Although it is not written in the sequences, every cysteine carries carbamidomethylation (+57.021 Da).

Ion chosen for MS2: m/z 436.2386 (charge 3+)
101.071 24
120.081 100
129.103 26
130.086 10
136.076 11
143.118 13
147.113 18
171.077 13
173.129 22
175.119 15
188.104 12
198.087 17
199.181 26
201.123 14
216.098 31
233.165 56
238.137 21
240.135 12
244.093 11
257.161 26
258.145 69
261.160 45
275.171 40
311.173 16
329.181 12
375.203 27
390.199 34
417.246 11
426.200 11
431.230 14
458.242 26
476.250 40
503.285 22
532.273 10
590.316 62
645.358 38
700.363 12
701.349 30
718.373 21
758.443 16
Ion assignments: {"101.071": "immonium Q", "120.081": "immonium F", "129.103": "y1-H2O", "130.086": "y1-NH3", "147.113": "y1", "173.129": "internal-SL-CO", "188.104": "internal-NT-CO", "198.087": "internal-NT-H2O", "201.123": "internal-SL", "216.098": "internal-NT", "233.165": "a2", "244.093": "internal-DQ", "257.161": "y2-H2O", "258.145": "y2-NH3", "261.160": "b2", "275.171": "y2", "311.173": "internal-LNT-H2O", "329.181": "internal-LNT", "375.203": "b3", "390.199": "y3", "458.242": "b4-H2O", "476.250": "b4", "503.285": "y4", "590.316": "y5", "700.363": "b6-NH3", "701.349": "y6-NH3", "718.373": "y6"}
Proposed peptides:
1. FLNTLQSLDQK	99%
PTMs: none; Formula: C58H95N15O19; Monoisotopic mass: 1305.6929 Da; Bond coverage: 9 of 10; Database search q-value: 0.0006; From protein: RRM domain-containing protein (BJF96_g6630, A0A2J8E3J2); Species: Verticillium dahliae; Order not fixed by the main ion series: F1-L2

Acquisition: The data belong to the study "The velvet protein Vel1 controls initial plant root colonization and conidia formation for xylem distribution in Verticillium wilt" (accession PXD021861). Species of origin: Verticillium dahliae JR2. The study characterises the four velvet proteins of the plant-pathogenic fungus Verticillium dahliae (Vel1, Vel2, Vel3, Vos1) in development, secondary metabolism and tomato infection. For the proteomics part, GFP-tagged velvet proteins were affinity-purified from vegetative mycelium with GFP-Trap beads and compared with free GFP and wild-type controls to find interaction partners. Sample conditions: strain: JR2; material: mycelium; medium: potato dextrose medium; time: 72 h growth; extract: GFP-Trap affinity pull-down. Proteins were subjected to digestion with trypsin. Data were collected on Q Exactive HF. Note that fragments of known charge are reported as if singly charged.